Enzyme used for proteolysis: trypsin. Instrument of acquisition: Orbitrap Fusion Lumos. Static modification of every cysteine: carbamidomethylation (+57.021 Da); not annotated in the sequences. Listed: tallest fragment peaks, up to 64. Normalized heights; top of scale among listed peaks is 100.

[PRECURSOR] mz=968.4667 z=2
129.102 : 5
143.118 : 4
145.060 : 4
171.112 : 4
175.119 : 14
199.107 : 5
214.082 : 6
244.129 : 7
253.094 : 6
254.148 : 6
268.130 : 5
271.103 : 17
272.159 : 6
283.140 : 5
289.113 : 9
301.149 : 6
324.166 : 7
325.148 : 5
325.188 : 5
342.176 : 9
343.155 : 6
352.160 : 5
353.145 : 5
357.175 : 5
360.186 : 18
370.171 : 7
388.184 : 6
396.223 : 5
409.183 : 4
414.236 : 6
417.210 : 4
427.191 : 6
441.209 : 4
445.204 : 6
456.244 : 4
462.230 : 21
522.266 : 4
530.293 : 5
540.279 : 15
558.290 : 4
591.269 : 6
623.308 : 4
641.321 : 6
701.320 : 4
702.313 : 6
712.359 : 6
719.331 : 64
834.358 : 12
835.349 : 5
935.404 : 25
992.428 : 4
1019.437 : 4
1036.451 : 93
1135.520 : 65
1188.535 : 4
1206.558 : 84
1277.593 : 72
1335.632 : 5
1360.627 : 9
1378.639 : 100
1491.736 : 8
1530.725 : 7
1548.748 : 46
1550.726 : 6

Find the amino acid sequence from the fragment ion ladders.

Since the precursor at m/z 968.4667 has charge 2+, its neutral mass is 1934.919 Da.

From a start of water plus a proton (19.018), the y ions read from the C-terminal end:
y1 175.119: +156.101 = R
y ion 462.230: +287.111 = perhaps T + W (order unknown)
y ion 591.269: +129.039 = E
y ion 719.331: +128.062 = Q
y ion 834.358: +115.027 = D
y ion 935.404: +101.046 = T
y ion 1036.451: +101.047 = T
y ion 1135.520: +99.069 = V
y ion 1206.558: +71.038 = A
y ion 1277.593: +71.035 = A
y ion 1378.639: +101.046 = T
y ion 1491.736: +113.097 = L/I
y ion 1548.748: +57.012 = G
Last y ion to MH+: 387.18 = a stretch that the mass alone does not identify

b ladder as read from the N-terminus, with a proton (1.007) as the base:
b2 145.060: +144.053 = perhaps G + S (order unknown)
b4 289.113: +144.053 = perhaps G + S (order unknown)
b5 388.184: +99.071 = V
b6 445.204: +57.020 = G
b7 558.290: +113.086 = L/I

These steps get as far as <144.053><144.053>VGLTAAVTTDQE<287.111>R, leaving the gaps open. L = Leu or Ile.

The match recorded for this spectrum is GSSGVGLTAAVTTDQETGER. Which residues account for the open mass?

- GS: calculated 144.053, observed 144.053
- SG: calculated 144.053, observed 144.053
- TGE: calculated 287.112, observed 287.111
Peptide mass: 1934.918 Da (calculated).

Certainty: confident
Marked peaks: 143.12 is int GL-CO, 145.06 is b2+, 171.11 is int GL, 175.12 is y1+, 214.08 is b3-H2O+, 244.13 is int SGV, 254.15 is int GLT-H2O, 271.10 is b4-H2O+, 272.16 is int GLT, 289.11 is b4+, 301.15 is int SGVG, 360.19 is a5+, 370.17 is b5-H2O+, 388.18 is b5+, 417.21 is a6+, 427.19 is b6-H2O+, 445.20 is b6+, 462.23 is y4+, 530.29 is a7+, 540.28 is b7-H2O+, 558.29 is b7+, 591.27 is y5+, 641.32 is b8-H2O+, 701.32 is y6-H2O+, 712.36 is b9-H2O+, 719.33 is y6+, 834.36 is y7+, 935.40 is y8+, 1036.45 is y9+, 1135.52 is y10+, 1188.54 is y11-H2O+, 1206.56 is y11+, 1277.59 is y12+, 1360.63 is y13-H2O+, 1378.64 is y13+, 1491.74 is y14+, 1530.73 is y15-H2O+, 1548.75 is y15+